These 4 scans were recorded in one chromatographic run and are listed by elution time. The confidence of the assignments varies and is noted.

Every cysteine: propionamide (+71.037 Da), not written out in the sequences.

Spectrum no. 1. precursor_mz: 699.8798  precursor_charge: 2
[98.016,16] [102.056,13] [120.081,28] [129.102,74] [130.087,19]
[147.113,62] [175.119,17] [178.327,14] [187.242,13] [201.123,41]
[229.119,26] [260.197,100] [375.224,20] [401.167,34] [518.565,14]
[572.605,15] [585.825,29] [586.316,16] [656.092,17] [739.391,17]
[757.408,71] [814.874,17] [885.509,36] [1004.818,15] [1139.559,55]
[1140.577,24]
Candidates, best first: no peptide assigned

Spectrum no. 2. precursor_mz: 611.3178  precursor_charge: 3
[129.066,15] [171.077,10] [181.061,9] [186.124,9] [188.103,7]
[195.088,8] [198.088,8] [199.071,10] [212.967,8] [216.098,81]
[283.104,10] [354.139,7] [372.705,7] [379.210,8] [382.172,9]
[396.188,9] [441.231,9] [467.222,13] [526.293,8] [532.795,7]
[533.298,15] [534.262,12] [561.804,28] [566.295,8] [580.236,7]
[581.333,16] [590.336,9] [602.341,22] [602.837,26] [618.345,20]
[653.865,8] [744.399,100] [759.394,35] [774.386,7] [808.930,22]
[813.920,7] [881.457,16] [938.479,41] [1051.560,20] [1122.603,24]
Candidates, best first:
- TNVN[-17.0265]GGAIALGHPLAGSGSR - medium
Peaks accounted for: 534.262 y6 | 744.399 y8 | 372.705 y8²⁺ | 881.457 y9 | 441.231 y9²⁺ | 938.479 y10 | 1051.560 y11 | 1122.603 y12 | 561.804 y12²⁺ | 618.345 y13²⁺ | 653.865 y14²⁺ | 759.394 y17²⁺ | 808.930 y18²⁺ | 216.098 b2 | 198.088 b2-H2O | 199.071 b2-NH3 | 580.236 b7-NH3 | 188.103 a2 | 129.066 int. GA | 195.088 int. GH | 283.104 int. N[-17.0265]GGA | 379.210 int. ALGH

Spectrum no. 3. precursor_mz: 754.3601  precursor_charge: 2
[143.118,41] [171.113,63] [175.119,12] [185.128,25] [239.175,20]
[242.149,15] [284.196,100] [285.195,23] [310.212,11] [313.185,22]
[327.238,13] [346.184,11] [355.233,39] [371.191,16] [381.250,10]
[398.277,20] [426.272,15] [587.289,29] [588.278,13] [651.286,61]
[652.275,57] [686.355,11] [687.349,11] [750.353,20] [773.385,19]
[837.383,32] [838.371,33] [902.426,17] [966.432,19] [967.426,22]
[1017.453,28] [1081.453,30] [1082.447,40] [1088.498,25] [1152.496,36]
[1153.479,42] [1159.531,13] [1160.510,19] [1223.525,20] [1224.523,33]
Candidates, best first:
- GILAADESVGTM[+15.9949]GNR picked at isotope +1 - medium
Peaks accounted for: 175.119 y1 | 346.184 y3 | 651.286 y6 | 750.353 y7 | 837.383 y8 | 966.432 y9 | 1081.453 y10 | 1152.496 y11 | 1223.525 y12 | 171.113 b2 | 284.196 b3 | 355.233 b4 | 426.272 b5 | 587.289 y6-CH4SO | 686.355 y7-CH4SO | 773.385 y8-CH4SO | 902.426 y9-CH4SO | 1017.453 y10-CH4SO | 1088.498 y11-CH4SO | 1159.531 y12-CH4SO | 143.118 a2 | 327.238 a4 | 398.277 a5 | 185.128 int. LA | 371.191 int. LAAD | 1224.523 y12 isotope

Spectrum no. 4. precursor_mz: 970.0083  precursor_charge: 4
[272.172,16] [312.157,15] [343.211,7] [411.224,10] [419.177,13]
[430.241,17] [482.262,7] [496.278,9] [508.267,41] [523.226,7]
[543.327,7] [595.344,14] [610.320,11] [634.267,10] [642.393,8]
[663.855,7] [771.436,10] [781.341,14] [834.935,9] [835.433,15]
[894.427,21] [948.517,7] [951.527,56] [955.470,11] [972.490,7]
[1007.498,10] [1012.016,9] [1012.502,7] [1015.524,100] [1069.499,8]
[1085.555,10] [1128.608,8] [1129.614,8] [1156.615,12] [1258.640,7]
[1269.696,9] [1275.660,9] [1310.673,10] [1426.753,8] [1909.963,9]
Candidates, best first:
- ALPDVVAQYQALGAELNVLPFCSQFIPM[+15.9949]EVISAPR picked at isotope +3 - medium
- ALPDVVAQYQALGAELNVLPFCSQ[+0.9840]FIPM[+15.9949]EVISAPR picked at isotope +2 - very low
Either deamidation, or the instrument picked a heavier isotope.
Peaks accounted for (best match): 272.172 y2 | 343.211 y3 | 430.241 y4 | 543.327 y5 | 642.393 y6 | 771.436 y7 | 1015.524 y9 | 508.267 y9²⁺ | 1128.608 y10 | 496.278 b5 | 595.344 b6 | 1085.555 b10 | 1269.696 b12 | 951.527 y9-CH4SO | 1258.640 y11-NH3 | 312.157 int. PDV | 411.224 int. PDVV | 419.177 int. PFC | 482.262 int. PDVVA | 610.320 int. PDVVAQ | 634.267 int. PFCSQ | 1129.614 y10 isotope

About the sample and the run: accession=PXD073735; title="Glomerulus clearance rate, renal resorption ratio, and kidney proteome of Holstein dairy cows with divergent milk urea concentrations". The origin of the sample is Bos taurus. Proteins were digested with trypsin. What were the spectra measured on? Q Exactive HF.